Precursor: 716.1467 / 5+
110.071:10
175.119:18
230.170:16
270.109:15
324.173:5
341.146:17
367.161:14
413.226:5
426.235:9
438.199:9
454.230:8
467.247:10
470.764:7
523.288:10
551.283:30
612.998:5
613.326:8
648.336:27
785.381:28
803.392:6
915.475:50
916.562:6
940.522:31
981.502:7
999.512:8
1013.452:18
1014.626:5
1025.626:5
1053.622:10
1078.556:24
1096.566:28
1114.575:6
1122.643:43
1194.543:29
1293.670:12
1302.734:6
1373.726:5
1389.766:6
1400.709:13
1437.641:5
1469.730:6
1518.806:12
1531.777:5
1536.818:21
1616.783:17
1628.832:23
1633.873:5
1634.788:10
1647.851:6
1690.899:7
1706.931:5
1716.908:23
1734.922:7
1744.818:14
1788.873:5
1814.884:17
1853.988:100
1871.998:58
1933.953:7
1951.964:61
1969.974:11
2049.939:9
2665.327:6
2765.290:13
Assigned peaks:
y(1): 175.12
y(3): 413.23
y(5)²⁺: 324.17
y(10): 1194.54
y(16): 1744.82
b(4): 916.56
b(5): 1053.62
b(10): 1634.79
y(7)-H3PO4: 803.39
y(9)-H3PO4: 999.51
y(10)-H3PO4: 1096.57
b(6)-H3PO4: 1122.64
b(8)-H2O: 1400.71
b(10)-H3PO4: 1536.82
b(10)-H2O: 1616.78
b(11)-H3PO4: 1633.87
b(12)-H3PO4: 1734.92
b(12)-H2O: 1814.88
a(5): 1025.63
PGD internal: 270.11
PGDA internal: 341.15
PPGD internal: 367.16
PPGDA internal: 438.20
PGDAL internal: 454.23
PPGDAL internal: 551.28
imm(H): 110.07
intact tag: 230.17
Proposed peptide: [TMT6plex]-NSQK[TMT6plex]HS[Phospho]PTSEPTPPGDALPPVSS[Phospho]PHTHR (prob. 75%); alternatively [TMT6plex]-NSQK[TMT6plex]HS[Phospho]PTSEPTPPGDALPPVS[Phospho]SPHTHR (prob. 10%)
From protein: Epidermal growth factor receptor kinase substrate 8-like protein 2 (EPS8L2, Q9H6S3) | Protein's organism: Homo sapiens | Measured neutral mass: 3575.697 Da

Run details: Sample from Homo sapiens. Sample details: strain: SPC2 induced pluripotent stem cell line; material: iPSC-derived alveolar epithelial type 2 cells; time: day 113 of differentiation; medium: CK+DCI medium, 3D Matrigel alveolospheres. Proteolysis was carried out with trypsin. MS instrument: Q Exactive HF-X. Multiply charged fragments may be listed at their singly charged m/z, since the data were charge-deconvoluted.